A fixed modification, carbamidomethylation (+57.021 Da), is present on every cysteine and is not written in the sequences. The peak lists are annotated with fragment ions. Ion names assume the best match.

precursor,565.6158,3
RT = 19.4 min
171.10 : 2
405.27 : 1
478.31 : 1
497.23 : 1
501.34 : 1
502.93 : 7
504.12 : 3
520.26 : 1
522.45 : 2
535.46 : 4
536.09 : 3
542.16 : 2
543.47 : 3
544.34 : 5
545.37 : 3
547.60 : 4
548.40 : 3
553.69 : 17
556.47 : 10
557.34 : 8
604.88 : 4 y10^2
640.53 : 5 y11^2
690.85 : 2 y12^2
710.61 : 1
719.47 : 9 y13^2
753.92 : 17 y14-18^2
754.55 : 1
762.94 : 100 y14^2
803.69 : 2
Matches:
* AVSGTAYTAPRNETEK 0.90
Mods: none; Elemental formula: C71H115N21O27; Theoretical neutral mass: 1693.8271 Da; Mass error: -0.9 ppm; Share of listed intensity explained: 62%; Taxon: Bacillus subtilis

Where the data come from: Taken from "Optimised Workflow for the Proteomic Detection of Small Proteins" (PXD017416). Sample origin: Bacillus subtilis subsp. subtilis str. 168. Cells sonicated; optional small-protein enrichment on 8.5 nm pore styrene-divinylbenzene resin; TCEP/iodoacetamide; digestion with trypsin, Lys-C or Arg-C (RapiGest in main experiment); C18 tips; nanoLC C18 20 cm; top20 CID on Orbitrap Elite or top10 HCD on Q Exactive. Conditions of this sample: strain: 168 trp+; material: cells; extract: Lys-C digest; method: LTQ Orbitrap Elite, CID. Proteins were digested with trypsin. Fragmented using CID. Fragment m/z values are accurate only to about 0.5.